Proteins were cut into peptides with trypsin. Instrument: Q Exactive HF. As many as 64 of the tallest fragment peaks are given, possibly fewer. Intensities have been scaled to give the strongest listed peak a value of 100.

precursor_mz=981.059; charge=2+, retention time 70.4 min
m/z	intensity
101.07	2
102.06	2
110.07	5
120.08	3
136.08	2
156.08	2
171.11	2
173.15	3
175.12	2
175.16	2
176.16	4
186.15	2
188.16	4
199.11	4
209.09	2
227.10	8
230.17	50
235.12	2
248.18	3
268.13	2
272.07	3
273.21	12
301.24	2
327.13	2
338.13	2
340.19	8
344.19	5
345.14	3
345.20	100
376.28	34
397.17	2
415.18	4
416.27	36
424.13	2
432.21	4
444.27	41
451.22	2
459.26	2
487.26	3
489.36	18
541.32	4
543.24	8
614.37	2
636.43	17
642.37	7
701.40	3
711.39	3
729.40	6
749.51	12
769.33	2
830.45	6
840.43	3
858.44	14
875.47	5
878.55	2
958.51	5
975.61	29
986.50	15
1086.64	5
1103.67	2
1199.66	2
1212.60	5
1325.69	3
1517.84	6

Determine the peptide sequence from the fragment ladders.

The precursor is at m/z 981.059, its charge is 2+, and its neutral mass is 1960.103 Da.

y ladder (C-terminus first), start = water + proton (19.018):
y1 376.28: +357.26 = K(+229.16)
y2 489.36: +113.08 = L/I
y3 636.43: +147.07 = F
y4 749.51: +113.08 = L/I
y5 878.55: +129.04 = E
y6 975.61: +97.06 = P
y7 1103.67: +128.06 = Q
y 1517.84: +414.17 = a gap, left open
Subtracting the last y ion from MH+: 443.27 = a gap, perhaps D + V, after taking off the terminal +229.16

In the b series, reading runs from the N-terminus and begins at a proton (1.007):
b1 345.20: +344.19 = D with the terminal +229.16
b2 444.27: +99.07 = V
b3 541.32: +97.05 = P
b4 642.37: +101.05 = T
b5 729.40: +87.03 = S
b6 858.44: +129.04 = E
b7 986.50: +128.06 = Q
b9 1212.60: +226.10 = a gap, perhaps E + P
b10 1325.69: +113.09 = L/I
The whole peptide (MH+ - H2O) lies 617.41 above the last b ion, matching a gap, left open

Match: [TMT6plex]-DVPTSEQPELFLK[TMT6plex], calculated mass 1960.092 Da. The mass differences alone cannot distinguish L from I.

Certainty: 0.99
Peak annotations:
m/z 376.28: y_1+
m/z 489.36: y_2+
m/z 636.43: y_3+
m/z 749.51: y_4+
m/z 878.55: y_5+
m/z 975.61: y_6+
m/z 1103.67: y_7+
m/z 1517.84: y_11+
m/z 345.20: b_1+
m/z 444.27: b_2+
m/z 541.32: b_3+
m/z 642.37: b_4+
m/z 729.40: b_5+
m/z 858.44: b_6+
m/z 986.50: b_7+
m/z 1212.60: b_9+
m/z 1325.69: b_10+
m/z 1086.64: y_7-NH3+
m/z 711.39: b_5-H2O+
m/z 840.43: b_6-H2O+
m/z 416.27: a_2+
m/z 614.37: a_4+
m/z 830.45: a_6+
m/z 958.51: a_7+
m/z 171.11: internal PT-CO
m/z 199.11: internal PT
m/z 209.09: internal PE-H2O
m/z 227.10: internal PE
m/z 327.13: internal SEQ-H2O
m/z 340.19: internal PEL
m/z 345.14: internal SEQ
m/z 415.18: internal PTSE
m/z 487.26: internal PELF
m/z 543.24: internal PTSEQ
m/z 101.07: imm. Q
m/z 102.06: imm. E
m/z 120.08: imm. F
m/z 230.17: cleaved tag